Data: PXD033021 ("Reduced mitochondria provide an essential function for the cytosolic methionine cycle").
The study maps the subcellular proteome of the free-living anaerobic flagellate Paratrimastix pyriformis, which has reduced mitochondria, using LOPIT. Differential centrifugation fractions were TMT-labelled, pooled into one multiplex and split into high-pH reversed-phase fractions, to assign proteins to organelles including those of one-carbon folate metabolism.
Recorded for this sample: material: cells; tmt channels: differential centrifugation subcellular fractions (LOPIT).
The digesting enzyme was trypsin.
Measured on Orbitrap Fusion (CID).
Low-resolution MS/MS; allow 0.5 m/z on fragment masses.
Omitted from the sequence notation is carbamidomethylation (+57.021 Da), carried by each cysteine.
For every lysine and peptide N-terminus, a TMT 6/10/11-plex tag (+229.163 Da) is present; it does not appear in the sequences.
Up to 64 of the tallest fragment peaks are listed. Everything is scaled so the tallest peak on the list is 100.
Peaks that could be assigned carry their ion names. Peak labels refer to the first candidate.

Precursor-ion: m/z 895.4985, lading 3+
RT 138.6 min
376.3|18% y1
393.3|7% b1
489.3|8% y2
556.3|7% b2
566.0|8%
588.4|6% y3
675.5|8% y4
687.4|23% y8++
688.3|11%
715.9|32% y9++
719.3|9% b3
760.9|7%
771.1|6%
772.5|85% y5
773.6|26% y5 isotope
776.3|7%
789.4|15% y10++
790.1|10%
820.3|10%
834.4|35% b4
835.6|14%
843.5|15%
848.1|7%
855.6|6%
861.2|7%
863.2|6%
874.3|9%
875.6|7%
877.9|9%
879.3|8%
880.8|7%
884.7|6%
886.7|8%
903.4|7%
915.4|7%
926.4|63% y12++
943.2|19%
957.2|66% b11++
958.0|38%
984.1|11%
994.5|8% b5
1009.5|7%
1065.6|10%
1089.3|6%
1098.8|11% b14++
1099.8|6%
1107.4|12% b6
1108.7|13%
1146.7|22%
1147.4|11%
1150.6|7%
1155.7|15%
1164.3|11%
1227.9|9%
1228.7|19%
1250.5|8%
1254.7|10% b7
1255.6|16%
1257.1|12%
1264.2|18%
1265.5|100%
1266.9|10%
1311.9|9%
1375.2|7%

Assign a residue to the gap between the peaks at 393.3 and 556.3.
The residue mass of tyrosine (Y) is 163.1, which matches the gap of 163.0.

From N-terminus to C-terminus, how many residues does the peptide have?
16 residues in total.

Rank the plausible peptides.
YYYDCIFGPFKPSVLK
How sure: confident, 99%
Also possible: none in contention

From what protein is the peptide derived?
Flavo-diiron protein FprA1 (PAPYR_9607, A0ABQ8U812), residues 198 to 213.

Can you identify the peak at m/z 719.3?
The peak at m/z 719.3 comes from b3, that is, the first 3 residues (YYY), charge 1+.